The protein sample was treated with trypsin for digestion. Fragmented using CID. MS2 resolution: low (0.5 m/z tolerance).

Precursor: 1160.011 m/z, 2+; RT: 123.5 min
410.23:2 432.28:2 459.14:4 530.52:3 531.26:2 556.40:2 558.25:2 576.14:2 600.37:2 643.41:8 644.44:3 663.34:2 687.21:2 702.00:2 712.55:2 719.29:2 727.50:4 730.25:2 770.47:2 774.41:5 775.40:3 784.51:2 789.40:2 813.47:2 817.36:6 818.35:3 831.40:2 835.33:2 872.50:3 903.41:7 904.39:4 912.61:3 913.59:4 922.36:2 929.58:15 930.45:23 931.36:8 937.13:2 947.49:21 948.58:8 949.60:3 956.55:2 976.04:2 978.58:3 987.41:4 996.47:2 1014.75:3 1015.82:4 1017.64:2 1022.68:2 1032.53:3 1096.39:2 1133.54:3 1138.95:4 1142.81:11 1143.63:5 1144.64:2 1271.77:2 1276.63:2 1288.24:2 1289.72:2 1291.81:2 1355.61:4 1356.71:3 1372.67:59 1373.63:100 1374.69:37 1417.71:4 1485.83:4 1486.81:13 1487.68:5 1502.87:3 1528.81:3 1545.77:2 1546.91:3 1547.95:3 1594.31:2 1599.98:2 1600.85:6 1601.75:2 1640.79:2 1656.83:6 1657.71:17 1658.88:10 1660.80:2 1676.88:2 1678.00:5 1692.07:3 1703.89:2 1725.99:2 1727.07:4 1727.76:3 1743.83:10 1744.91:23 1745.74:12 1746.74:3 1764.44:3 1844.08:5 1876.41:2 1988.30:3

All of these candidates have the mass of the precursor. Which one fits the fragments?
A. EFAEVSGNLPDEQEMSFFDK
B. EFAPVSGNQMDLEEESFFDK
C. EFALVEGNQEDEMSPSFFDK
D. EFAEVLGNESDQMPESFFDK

(A)
b and y ions matched in the spectrum: 18 for A, 7 for B, 5 for C and 9 for D.

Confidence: 0.99
Matched peaks:
| m/z | ion |
|---|---|
| 556.40 | y4 |
| 643.41 | y5 |
| 644.44 | y5 13C |
| 663.34 | b6 |
| 774.41 | y6 |
| 775.40 | y6 13C |
| 817.36 | b8-NH3 |
| 818.35 | b8-NH3 13C |
| 872.50 | y15++ |
| 903.41 | y7 |
| 904.39 | y7 13C |
| 929.58 | b9-H2O |
| 930.45 | b9-NH3 |
| 931.36 | b9-NH3 13C |
| 947.49 | b9 |
| 948.58 | b9 13C |
| 1355.61 | y11-NH3 |
| 1356.71 | y11-NH3 13C |
| 1372.67 | y11 |
| 1485.83 | y12 |
| 1528.81 | b14-NH3 |
| 1545.77 | b14 |
| 1656.83 | y14 |
| 1676.88 | b15 |
| 1743.83 | y15 |